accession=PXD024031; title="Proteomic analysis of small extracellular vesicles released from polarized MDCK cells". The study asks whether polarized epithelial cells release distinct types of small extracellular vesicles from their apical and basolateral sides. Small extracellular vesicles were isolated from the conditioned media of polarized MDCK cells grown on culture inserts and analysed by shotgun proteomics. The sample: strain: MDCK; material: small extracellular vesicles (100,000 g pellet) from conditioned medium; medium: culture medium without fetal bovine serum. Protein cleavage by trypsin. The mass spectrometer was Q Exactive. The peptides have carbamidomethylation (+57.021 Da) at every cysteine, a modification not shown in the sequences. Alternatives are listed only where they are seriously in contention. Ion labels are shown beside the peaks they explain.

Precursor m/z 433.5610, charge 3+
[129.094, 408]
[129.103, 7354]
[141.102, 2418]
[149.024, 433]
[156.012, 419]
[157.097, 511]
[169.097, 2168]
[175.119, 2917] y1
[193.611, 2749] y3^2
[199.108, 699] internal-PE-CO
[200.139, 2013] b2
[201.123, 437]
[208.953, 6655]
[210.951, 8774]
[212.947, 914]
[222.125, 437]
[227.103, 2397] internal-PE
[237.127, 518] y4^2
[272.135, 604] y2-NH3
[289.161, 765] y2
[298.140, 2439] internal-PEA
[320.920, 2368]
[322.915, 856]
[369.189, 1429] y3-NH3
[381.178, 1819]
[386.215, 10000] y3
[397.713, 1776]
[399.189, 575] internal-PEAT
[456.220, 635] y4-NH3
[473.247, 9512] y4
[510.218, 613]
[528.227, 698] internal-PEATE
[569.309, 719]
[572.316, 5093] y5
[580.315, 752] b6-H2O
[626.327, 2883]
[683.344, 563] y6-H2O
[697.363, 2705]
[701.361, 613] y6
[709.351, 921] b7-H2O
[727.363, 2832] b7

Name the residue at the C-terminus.
R (arginine).

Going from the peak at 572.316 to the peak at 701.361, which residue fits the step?
Gap: 129.045 | Match: glutamate (E) | Residue mass: 129.043

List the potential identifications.
AKPEATEVSPNR
Match confidence: 0.99

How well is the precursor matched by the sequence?
By calculation the m/z is 433.5615, which means an error of -1.1 ppm.

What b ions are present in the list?
b2 and b7.